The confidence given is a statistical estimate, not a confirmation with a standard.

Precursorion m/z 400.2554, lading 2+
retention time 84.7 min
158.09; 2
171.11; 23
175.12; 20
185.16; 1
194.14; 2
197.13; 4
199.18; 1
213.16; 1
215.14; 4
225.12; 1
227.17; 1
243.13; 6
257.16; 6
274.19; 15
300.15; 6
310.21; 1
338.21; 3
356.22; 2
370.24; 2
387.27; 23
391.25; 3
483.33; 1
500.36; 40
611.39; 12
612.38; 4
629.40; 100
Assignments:
175.12 → y1
274.19 → y2
387.27 → y3
500.36 → y4
629.40 → y5
171.11 → b2
300.15 → b3
158.09 → y1-NH3
257.16 → y2-NH3
370.24 → y3-NH3
483.33 → y4-NH3
611.39 → y5-H2O
391.25 → p-H2O^2
185.16 → int IV-CO
199.18 → int LI-CO
213.16 → int IV
215.14 → int IE-CO
225.12 → int IE-H2O
227.17 → int LI
243.13 → int IE
338.21 → int IEL-H2O
356.22 → int IEL
Call: GIELIVR - firm
Modifications: none
Calculated mass: 798.4963 Da
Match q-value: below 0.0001
Species: Aquifex aeolicus
Order not fixed by the main ion series: G1-I2

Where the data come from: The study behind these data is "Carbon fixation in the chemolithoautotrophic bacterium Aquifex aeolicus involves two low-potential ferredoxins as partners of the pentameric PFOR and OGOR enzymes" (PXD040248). The material is from Aquifex aeolicus. Experimental condition: strain: VF5; material: cells; medium: SME mineral medium with thiosulfate under H2/CO2; time: late exponential phase; extract: total protein extract (5% SDS), S-Trap digestion. Proteins were proteolysed with trypsin. Instrument = Q Exactive; fragmentation = HCD.